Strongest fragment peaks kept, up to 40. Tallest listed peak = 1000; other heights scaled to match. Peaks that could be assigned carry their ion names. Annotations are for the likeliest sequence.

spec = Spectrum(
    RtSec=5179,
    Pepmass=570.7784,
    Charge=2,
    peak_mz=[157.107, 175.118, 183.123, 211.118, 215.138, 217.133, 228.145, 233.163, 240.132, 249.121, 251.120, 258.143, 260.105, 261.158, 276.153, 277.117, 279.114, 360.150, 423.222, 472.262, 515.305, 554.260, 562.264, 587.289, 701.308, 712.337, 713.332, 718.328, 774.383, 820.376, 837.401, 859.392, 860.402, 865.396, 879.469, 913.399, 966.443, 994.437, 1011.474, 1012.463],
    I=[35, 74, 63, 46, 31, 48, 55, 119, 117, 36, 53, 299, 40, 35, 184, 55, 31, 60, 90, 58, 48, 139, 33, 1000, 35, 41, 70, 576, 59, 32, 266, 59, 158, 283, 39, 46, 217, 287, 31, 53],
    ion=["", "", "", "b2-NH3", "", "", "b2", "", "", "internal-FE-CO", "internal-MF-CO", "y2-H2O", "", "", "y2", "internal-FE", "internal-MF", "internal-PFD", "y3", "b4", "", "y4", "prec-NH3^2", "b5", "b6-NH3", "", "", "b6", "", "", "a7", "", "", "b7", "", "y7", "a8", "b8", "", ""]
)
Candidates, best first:
* RAPFDMFEK (99%)
Mods: none; Formula: C52H77N13O14S; Bond coverage: 6 of 8; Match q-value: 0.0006; Observed mass: 1139.542 Da

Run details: The protease here was trypsin. MS/MS on Q Exactive, fragmentation by HCD.